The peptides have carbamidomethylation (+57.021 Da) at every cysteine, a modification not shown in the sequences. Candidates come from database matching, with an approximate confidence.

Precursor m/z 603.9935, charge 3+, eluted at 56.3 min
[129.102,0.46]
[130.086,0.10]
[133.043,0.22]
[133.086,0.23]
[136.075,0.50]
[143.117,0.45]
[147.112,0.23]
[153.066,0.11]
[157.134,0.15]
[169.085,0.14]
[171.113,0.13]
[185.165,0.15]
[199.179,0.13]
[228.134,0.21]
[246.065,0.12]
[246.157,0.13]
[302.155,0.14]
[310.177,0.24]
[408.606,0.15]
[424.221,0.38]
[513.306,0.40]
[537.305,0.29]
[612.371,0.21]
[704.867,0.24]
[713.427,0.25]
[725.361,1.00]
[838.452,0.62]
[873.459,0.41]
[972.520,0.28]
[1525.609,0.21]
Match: KDIGVVTCVLGMINYK
Match confidence: near certain
Calculated monoisotopic mass: 1808.9529 Da
Error: +3.2 ppm
Explained intensity: 79%
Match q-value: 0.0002
Protein: Amidase, hydantoinase/carbamoylase family (ANACAC_02958, B0MHJ6)
Location: 205-220
Protein's organism: Anaerostipes caccae
Labelled peaks: [(129.10, "y1-H2O+"), (130.09, "y1-NH3+"), (133.04, "immonium C(cam)"), (136.08, "immonium Y"), (143.12, "internal IG-CO"), (147.11, "y1+"), (171.11, "internal IG"), (228.13, "internal IN"), (302.16, "internal LGM"), (310.18, "y2+"), (424.22, "y3+"), (513.31, "b5+"), (537.31, "y4+"), (612.37, "b6+"), (713.43, "b7+"), (725.36, "y6+"), (838.45, "y7+"), (873.46, "b8+"), (972.52, "b9+")]

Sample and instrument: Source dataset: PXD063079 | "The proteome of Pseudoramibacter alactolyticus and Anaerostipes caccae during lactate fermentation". The study's record names Anaerostipes caccae and Pseudoramibacter alactolyticus. Conditions of this sample: material: cells; time: mid-exponential phase. The proteins underwent trypsin digestion. Measured on Q Exactive (HCD).